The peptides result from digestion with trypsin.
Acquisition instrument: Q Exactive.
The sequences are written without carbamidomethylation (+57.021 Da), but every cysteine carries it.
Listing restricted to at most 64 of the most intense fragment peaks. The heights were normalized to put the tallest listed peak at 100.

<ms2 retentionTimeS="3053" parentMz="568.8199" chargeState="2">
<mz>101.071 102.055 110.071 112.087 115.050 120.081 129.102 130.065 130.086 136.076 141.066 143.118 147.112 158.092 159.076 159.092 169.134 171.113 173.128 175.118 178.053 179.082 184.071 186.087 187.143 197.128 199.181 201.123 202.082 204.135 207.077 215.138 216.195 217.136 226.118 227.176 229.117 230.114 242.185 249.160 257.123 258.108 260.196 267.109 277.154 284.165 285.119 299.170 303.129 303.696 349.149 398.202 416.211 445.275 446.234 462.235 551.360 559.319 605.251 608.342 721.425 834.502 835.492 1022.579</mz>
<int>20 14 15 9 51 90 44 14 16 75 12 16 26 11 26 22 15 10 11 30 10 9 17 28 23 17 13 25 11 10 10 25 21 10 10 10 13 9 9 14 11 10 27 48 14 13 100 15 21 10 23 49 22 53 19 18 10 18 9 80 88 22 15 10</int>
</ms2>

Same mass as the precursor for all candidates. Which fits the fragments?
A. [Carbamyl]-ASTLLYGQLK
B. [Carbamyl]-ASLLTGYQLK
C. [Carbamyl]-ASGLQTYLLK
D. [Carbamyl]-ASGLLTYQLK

Candidate A.

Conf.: 90%
Matched peaks: 101.07 [Imm-Q] | 115.05 [b1] | 129.10 [y1-H2O] | 130.09 [y1-NH3] | 136.08 [Imm-Y] | 147.11 [y1] | 158.09 [internal-GQ-CO] | 184.07 [b2-H2O] | 186.09 [internal-GQ] | 187.14 [internal-TL-CO] | 197.13 [internal-TL-H2O] | 199.18 [internal-LL-CO] | 202.08 [b2] | 215.14 [internal-TL] | 227.18 [internal-LL] | 242.19 [y2-H2O] | 249.16 [internal-LY-CO] | 260.20 [y2] | 277.15 [internal-LY] | 285.12 [b3-H2O] | 299.17 [internal-GQL] | 303.13 [b3] | 349.15 [internal-YGQ] | 398.20 [b4-H2O] | 416.21 [b4] | 445.28 [y4] | 462.24 [internal-LYGQ] | 608.34 [y5] | 721.43 [y6] | 834.50 [y7] | 1022.58 [y9]